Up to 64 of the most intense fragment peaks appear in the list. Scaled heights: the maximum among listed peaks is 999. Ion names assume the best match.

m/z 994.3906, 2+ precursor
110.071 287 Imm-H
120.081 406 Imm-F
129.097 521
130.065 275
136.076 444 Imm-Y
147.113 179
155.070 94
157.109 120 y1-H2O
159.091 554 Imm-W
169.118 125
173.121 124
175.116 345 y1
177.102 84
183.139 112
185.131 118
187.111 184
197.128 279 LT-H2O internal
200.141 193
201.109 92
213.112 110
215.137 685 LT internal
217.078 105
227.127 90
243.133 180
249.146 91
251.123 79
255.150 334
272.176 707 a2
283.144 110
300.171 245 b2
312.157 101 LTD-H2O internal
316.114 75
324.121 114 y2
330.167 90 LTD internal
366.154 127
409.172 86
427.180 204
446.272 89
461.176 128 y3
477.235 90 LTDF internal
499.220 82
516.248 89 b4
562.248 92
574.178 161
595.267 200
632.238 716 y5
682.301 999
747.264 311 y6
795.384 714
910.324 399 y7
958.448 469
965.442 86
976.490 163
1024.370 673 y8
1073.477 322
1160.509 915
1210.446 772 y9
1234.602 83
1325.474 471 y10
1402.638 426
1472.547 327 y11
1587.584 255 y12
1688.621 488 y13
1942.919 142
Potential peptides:
* WLTDFDWNYDGNHC[+45.9877]R | high, 99%
Chemical formula: C88H114N24O26S2
Precursor mass error: -5.6 ppm
Explained intensity: 51%
Cleavages seen: 12 of 14
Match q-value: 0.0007
Neutral mass: 1986.767 Da
Cleavage: one end was not made by the enzyme
Order not shown by the fragments: W1-L2, G11-N12

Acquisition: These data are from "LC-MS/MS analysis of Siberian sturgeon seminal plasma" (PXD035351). The sample material stems from Acipenser baerii. Proteomic characterisation of seminal plasma from mature male Siberian sturgeon after hormone-induced spermiation, combining gel-free LC-MS/MS with 2DE and blue native/SDS-PAGE. There are no experimental groups; six males were sampled and each sample was acquired over several MS1 scan ranges. Sample conditions: material: seminal plasma; treatment: LH-RH injection. Peptides were generated by digestion with trypsin. Recorded on Orbitrap Exploris 480.